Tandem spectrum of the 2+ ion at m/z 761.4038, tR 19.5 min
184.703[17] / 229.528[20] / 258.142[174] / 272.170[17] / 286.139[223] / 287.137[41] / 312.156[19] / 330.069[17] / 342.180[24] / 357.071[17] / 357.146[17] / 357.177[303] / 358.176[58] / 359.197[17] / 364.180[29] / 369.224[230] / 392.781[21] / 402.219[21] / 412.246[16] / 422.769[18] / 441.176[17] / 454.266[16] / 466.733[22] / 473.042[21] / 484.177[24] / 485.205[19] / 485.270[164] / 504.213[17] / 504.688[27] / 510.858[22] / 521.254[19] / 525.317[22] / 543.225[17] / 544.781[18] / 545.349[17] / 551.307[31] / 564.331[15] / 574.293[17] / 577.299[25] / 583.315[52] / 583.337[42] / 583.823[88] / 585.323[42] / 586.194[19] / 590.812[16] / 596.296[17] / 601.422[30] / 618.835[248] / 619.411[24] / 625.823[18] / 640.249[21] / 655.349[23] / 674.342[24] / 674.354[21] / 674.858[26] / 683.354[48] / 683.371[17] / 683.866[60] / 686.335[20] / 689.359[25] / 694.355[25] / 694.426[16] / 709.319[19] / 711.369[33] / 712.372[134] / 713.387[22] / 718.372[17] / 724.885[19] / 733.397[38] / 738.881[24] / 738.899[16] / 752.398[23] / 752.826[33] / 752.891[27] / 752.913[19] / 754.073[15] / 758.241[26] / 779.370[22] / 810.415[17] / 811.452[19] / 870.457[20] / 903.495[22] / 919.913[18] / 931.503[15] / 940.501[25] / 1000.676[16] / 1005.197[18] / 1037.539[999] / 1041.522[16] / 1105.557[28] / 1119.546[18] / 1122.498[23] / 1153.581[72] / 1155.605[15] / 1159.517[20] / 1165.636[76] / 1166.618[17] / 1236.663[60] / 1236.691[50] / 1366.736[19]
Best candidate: (+57.02)-VEAKPEVQSQPPR
Reliability: 75%
Measured neutral mass: 1520.793 Da
Explained peaks: 258.142 a2; 272.170 y2; 286.139 b2; 357.177 b3; 369.224 y3; 454.266 int KPEV; 485.270 b4; 577.299 b10++; 583.315 y10++; 618.835 y11++; 625.823 b11++; 674.354 b12++; 674.858 y12-NH3++; 683.354 y12++; 683.371 a6; 694.355 y6-H2O; 711.369 b6; 712.372 y6; 752.398 precursor-H2O++; 752.891 precursor-NH3++; 811.452 y7; 940.501 y8; 1037.539 y9; 1153.581 b10; 1165.636 y10; 1236.663 y11

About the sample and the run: organism=Homo sapiens. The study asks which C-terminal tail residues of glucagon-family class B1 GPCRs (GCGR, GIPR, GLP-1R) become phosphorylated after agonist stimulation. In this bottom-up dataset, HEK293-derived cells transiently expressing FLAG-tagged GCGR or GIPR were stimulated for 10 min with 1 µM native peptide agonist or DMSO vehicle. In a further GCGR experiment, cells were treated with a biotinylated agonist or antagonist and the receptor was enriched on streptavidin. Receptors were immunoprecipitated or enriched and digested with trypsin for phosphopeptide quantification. The sample: strain: FreeStyle 293-F; material: cells; treatment: biotinylated GCGR agonist; dose: 1 µM; time: 10 min. The digestion used trypsin.